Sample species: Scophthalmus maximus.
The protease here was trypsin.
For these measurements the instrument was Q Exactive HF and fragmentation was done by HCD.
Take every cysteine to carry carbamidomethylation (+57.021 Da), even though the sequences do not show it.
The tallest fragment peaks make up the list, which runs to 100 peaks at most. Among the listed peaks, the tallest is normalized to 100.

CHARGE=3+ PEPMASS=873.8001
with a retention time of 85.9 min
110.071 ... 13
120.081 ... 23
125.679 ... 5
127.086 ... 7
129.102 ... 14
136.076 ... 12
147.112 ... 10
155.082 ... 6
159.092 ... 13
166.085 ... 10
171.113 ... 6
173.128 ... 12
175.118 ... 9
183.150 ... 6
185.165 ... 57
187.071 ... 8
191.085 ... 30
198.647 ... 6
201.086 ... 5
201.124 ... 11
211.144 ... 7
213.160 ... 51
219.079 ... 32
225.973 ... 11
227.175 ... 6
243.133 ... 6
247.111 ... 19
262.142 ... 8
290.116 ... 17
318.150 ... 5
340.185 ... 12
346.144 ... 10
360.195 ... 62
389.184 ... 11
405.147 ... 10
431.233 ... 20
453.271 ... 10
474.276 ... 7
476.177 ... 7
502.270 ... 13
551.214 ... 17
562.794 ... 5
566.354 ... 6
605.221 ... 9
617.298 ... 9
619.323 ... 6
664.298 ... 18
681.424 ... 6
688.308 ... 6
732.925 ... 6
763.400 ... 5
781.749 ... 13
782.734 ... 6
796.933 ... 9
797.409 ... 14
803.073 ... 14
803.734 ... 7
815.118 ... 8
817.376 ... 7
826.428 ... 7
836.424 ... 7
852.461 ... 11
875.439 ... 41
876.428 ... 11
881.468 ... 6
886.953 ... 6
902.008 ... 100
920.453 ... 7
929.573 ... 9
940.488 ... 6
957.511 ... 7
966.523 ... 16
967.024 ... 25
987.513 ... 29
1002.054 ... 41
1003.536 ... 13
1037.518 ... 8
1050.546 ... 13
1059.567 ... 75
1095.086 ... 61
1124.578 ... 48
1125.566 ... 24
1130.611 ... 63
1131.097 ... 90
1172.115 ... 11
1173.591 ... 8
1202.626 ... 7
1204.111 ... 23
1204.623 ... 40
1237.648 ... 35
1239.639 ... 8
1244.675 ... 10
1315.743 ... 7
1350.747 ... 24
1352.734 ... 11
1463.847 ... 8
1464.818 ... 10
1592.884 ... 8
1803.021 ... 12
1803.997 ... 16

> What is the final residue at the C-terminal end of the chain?
K, that is, lysine.

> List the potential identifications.
IVM[Oxidation]AADAEPLEIILHLPLLCEDK
Reliability: almost certain
Also possible: none in contention

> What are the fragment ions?
Imm-H 110.071, y1-18 129.102, y1 147.112, int. PL-28 183.150, a2 185.165, int. AD 187.071, int. M[Oxidation]A-28 191.085, int. AE 201.086, int. PL 211.144, b2 213.160, int. M[Oxidation]A 219.079, int. II 227.175, int. LE 243.133, int. VM[Oxidation] 247.111, y2 262.142, int. M[Oxidation]AA 290.116, int. VM[Oxidation]A 318.150, int. EPL 340.185, b3 360.195, int. VM[Oxidation]AA 389.184, int. M[Oxidation]AAD 405.147, b4 431.233, int. PLEI 453.271, a5 474.276, b5 502.270, y4 551.214, y9(2+) 562.794, int. PLEII 566.354, b6 617.298, y10(2+) 619.323, y5 664.298, y13(2+) 796.933, b8 817.376, prec-64(3+) 852.461, y15(2+) 902.008, y16-18(2+) 957.511, y16(2+) 966.523, y16(2+) 13C 967.024, y8 987.513, y17(2+) 1002.054, y18-18(2+) 1050.546, y18(2+) 1059.567, y19(2+) 1095.086, y9 1124.578, y20(2+) 1130.611, y21-64(2+) 1172.115, y21(2+) 1204.111, y21(2+) 13C 1204.623, y10 1237.648, y11 1350.747, y12 1463.847, y13 1592.884, y15 1803.021

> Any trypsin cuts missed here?
The peptide contains none.

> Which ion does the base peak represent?
Peak m/z 902.008 -> y15(2+): the last 15 residues (PLEIILHLPLLCEDK), charge 2+.

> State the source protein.
Ketimine reductase mu-crystallin (F2P81_022122, A0A6A4S224), residues 92 to 114 (shared; other genes: 1).